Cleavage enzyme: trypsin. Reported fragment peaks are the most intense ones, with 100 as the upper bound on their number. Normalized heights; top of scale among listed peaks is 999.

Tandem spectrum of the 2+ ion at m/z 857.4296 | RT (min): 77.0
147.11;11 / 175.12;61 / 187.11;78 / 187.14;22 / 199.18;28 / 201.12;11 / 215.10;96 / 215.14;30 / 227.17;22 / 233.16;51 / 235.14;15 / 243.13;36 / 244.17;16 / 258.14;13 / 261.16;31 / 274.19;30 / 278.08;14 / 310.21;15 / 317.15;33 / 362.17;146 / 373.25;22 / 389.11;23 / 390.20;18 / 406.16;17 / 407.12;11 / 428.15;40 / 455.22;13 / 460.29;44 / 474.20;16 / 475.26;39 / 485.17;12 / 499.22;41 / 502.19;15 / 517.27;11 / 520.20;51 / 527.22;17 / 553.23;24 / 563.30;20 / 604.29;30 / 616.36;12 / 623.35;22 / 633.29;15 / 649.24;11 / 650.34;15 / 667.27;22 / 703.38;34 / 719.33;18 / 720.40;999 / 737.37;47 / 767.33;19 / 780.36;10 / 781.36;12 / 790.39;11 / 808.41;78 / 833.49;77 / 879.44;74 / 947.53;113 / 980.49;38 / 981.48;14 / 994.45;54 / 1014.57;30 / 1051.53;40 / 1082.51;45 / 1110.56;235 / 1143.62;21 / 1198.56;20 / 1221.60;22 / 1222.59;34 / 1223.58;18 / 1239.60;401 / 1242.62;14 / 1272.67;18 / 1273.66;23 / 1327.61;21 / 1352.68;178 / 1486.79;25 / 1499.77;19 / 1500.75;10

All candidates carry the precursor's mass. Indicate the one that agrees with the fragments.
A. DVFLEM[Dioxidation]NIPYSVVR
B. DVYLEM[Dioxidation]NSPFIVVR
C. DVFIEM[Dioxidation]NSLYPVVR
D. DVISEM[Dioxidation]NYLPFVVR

A = DVFLEM[Dioxidation]NIPYSVVR.

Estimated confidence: 0.90
Peak assignments: 720.40 y6 | 1239.60 y10 | 1110.56 y9 | 1352.68 y11 | 362.17 b3 | 947.53 y8 | 215.10 b2 | 187.11 a2 | 833.49 y7 | 175.12 y1 | 994.45 b8 | 233.16 int FL-CO | 520.20 int LEM[Dioxidation]N | 460.29 y4 | 475.26 b4 | 243.13 int LE | 703.38 y6-NH3 | 261.16 int FL | 215.14 int LE-CO | 604.29 b5 | 274.19 y2 | 553.23 int FLEM[Dioxidation] | 389.11 int EM[Dioxidation]N-H2O | 623.35 y5 | 373.25 y3 | 1221.60 y10-H2O | 767.33 b6 | 390.20 int FLE | 406.16 int LEM[Dioxidation] | 278.08 int M[Dioxidation]N | 407.12 int EM[Dioxidation]N